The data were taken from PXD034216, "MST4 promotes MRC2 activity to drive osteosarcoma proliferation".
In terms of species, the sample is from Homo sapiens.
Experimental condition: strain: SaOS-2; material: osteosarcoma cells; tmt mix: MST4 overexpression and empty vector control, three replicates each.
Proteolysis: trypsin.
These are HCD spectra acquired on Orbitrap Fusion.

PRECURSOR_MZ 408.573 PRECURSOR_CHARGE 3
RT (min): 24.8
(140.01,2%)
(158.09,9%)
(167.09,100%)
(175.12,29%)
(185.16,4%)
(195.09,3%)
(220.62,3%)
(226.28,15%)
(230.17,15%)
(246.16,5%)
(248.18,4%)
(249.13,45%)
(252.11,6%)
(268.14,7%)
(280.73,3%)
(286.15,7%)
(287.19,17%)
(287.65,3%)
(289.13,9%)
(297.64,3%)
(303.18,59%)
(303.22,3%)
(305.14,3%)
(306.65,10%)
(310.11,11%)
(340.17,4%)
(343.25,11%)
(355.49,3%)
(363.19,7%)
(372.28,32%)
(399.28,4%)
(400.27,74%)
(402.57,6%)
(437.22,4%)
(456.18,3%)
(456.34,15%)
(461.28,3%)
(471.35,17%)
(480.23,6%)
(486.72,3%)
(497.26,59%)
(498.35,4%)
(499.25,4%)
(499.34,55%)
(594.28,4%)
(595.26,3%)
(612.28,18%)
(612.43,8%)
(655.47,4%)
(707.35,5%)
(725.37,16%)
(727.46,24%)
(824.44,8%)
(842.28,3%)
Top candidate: (tmt)-GLVLDH(cam)GAR - likely, 75%; alternatively something else - long shot, 25%
Labelled peaks:
b2 400.27
y3 303.18
y4 497.26
b3 499.34
y4(2+) 249.13
a2 372.28
y1 175.12
b5 727.46
y5 612.28
a3 471.35
b1 287.19
y6 725.37
whole tag 230.17
DH(cam) internal 310.11
y5(2+) 306.65
y1-NH3 158.09
b4 612.43
y7 824.44
y3-NH3 286.15
y6(2+) 363.19
y4-NH3 480.23
prec-H2O(3+) 402.57
H(cam)G internal 252.11
y2 246.16
y6-H2O 707.35
y5-NH3 595.26
y5-H2O(2+) 297.64